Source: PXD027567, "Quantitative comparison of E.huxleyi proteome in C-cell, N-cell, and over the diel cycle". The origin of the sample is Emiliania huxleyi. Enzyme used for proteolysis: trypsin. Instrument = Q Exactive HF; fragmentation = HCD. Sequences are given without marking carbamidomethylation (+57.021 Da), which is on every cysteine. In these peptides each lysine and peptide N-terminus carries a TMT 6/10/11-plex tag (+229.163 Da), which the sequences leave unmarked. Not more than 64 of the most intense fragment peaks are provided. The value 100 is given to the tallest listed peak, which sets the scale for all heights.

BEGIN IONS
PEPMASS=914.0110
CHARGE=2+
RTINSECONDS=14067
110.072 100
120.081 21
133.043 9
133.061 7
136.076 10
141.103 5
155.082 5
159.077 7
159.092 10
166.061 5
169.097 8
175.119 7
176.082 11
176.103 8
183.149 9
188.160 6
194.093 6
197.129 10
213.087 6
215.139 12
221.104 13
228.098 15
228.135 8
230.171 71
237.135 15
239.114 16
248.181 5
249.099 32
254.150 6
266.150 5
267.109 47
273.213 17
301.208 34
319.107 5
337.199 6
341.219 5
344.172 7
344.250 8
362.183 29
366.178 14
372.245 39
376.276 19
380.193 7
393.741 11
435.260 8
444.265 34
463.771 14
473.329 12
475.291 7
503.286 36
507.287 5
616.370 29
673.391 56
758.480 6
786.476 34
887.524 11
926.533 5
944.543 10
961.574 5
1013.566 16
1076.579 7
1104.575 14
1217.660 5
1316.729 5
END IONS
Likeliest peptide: AAMLGITGCLVHEIL 0.50; alternatively AAMLGITGCLVHELL 0.50
Neutral mass: 1826.007 Da
Peak labels (best match):
301.208: b1+
372.245: b2+
503.286: b3+
616.370: b4+
673.391: b5+
786.476: b6+
887.524: b7+
944.543: b8+
1104.575: b9+
1217.660: b10+
1316.729: b11+
926.533: b8-H2O+
273.213: a1+
344.250: a2+
475.291: a3+
758.480: a6+
1076.579: a9+
159.077: int. TG
197.129: int. IT-H2O
215.139: int. IT
237.135: int. VH
239.114: int. HE-CO
249.099: int. HE-H2O
267.109: int. HE
319.107: int. TGC
362.183: int. HEI-H2O
366.178: int. VHE
380.193: int. HEI
110.072: Imm-H
133.043: Imm-C(cam)
230.171: intact tag